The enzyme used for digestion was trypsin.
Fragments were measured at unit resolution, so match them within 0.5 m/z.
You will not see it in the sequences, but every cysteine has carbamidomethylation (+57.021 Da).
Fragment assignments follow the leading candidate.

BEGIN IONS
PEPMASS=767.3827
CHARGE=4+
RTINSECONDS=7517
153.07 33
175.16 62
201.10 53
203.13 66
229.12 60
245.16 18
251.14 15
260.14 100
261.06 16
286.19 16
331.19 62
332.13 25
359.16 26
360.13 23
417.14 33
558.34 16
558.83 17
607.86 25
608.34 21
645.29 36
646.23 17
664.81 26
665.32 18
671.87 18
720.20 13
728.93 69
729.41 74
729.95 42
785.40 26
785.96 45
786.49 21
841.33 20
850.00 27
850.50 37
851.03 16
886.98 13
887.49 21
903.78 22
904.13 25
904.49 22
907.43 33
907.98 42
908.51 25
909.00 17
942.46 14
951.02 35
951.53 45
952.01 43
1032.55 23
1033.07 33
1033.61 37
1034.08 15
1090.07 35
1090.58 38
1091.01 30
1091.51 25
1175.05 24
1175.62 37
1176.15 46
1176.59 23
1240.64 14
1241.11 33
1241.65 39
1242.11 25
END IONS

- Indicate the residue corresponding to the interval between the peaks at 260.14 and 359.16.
  The separation is 99.02, consistent with valine (V) at residue mass 99.07.

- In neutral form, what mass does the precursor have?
  Taking the proton mass 1.00728 off the m/z and then multiplying by 4 gives 3065.502 Da.

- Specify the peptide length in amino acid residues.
  Length: 27 residues.

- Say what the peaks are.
  - 887.49: y7+
- 558.34: y9++ +VE
- 607.86: y10++ +V
- 671.87: y11++ +Q
- 728.93: y12++ +N
- 785.40: y13++ +I
- 850.00: y14++ +E
- 907.98: y15++ +D
- 951.02: y16++ +S
- 1032.55: y17++ +Y
- 1090.07: y18++ +D
- 1175.05: y20++ +GL
- 1241.11: y21++ +M
- 903.78: y23+++ +PM
- 203.13: b2+ +AM
- 260.14: b3+ +G
- 359.16: b4+ +V
- 286.19: y2-NH3+
- 175.16: a2+

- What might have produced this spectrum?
  AMGVPMMGLDYSDEINQVVEVRETVRK
P(correct): 99%

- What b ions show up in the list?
  b2, b3 and b4.

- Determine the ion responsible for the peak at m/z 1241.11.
  The ion y21++ gives the peak at m/z 1241.11; it corresponds to the last 21 residues (MGLDYSDEINQVVEVRETVRK), charge 2+.

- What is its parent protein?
  Pregnancy zone protein (Pzp, Q61838), residues 719 to 745.